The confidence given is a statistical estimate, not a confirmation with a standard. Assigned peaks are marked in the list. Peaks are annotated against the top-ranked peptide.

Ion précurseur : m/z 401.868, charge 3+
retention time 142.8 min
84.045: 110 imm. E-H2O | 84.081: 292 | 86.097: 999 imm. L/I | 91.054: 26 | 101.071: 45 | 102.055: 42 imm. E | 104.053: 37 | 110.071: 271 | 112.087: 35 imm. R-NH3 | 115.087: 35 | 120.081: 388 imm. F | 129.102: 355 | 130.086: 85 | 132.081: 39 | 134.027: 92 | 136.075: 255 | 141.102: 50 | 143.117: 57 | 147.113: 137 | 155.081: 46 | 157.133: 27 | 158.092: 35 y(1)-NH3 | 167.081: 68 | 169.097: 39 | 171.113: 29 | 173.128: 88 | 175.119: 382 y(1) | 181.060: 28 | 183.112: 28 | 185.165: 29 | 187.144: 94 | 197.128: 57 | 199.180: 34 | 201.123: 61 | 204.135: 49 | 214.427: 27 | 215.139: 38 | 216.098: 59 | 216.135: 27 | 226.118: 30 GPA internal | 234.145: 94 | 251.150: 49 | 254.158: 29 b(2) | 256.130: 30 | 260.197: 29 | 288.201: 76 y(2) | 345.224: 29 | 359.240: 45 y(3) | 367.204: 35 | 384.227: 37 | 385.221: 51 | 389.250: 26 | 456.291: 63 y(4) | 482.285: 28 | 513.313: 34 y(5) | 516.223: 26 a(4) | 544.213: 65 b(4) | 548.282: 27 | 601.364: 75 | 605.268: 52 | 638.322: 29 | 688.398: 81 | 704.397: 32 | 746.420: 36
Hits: {"RPEC(cm)FGPALR": "confident"}
Chemical formula: C52H82N16O15S
Monoisotopic mass: 1202.5866 Da
Bond coverage: 7 of 9
Precursor neutral mass: 1202.582 Da
Residues the ladder does not order: R1-P2, E3-C4

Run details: Species in the dataset: Callithrix jacchus and Mus musculus. Sample details: health: normal; time: adult; extract: postsynaptic density fraction. Cleavage enzyme: trypsin. Setup: Q Exactive HF-X, HCD.